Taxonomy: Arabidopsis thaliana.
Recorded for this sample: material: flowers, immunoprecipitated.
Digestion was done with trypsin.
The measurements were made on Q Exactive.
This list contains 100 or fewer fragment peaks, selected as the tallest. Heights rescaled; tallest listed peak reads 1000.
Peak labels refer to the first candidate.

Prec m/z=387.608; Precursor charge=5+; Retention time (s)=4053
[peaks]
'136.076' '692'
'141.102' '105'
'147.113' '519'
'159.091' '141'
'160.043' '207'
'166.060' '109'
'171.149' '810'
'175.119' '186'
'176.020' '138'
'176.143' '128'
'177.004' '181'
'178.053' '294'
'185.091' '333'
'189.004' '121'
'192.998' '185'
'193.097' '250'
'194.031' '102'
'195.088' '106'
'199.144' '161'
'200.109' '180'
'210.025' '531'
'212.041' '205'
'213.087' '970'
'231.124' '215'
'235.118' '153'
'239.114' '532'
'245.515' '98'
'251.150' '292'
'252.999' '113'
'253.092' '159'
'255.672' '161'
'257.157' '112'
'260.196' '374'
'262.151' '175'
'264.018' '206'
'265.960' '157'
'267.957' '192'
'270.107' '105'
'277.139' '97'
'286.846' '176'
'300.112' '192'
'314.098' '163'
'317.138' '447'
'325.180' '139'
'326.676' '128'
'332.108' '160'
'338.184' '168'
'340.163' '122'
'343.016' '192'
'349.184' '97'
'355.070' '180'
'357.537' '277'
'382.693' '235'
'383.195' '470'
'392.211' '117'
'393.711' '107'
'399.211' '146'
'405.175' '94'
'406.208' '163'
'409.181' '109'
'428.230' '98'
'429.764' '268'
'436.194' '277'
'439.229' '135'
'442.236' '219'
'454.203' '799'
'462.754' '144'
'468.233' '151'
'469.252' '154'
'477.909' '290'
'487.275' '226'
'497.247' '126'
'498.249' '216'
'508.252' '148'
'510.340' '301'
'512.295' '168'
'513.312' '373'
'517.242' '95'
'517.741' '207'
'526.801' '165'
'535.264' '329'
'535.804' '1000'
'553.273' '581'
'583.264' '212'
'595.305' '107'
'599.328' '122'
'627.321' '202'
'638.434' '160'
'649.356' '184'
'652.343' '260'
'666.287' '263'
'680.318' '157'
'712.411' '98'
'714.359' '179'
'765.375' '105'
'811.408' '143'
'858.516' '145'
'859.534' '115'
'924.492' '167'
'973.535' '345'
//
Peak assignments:
ion	m/z
y1	147.113
y2	260.196
y4	510.340
y4²⁺	255.672
y5	638.434
y7	858.516
y7²⁺	429.764
y7³⁺	286.846
y8	973.535
y8²⁺	487.275
y9²⁺	535.804
y9³⁺	357.537
y11³⁺	428.230
b2	199.144
b6	652.343
b6²⁺	326.676
y9-H2O²⁺	526.801
a2	171.149
internal PDG	270.107
internal VTH	338.184
internal THT	340.163
internal GYK	349.184
internal VTHT	439.229
internal THTN	454.203
immonium Y	136.076
Leading candidate: VVTHTNPDPDGYKHILK - confident
Modified residues: none
Chemical formula: C87H136N24O26
Theoretical neutral mass: 1933.0058 Da
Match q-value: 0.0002
Measured neutral mass: 1933.004 Da
Order taken from the database: T3-N6, P7-D8, G11-Y12, H14-I15
Another precursor seems to contribute: GGPREPWHDIHSR, 4+, precursor 386.69. Ions: y1 175.119, y2 262.151, y3 399.211, b5 497.247, y4 512.295, y5 627.321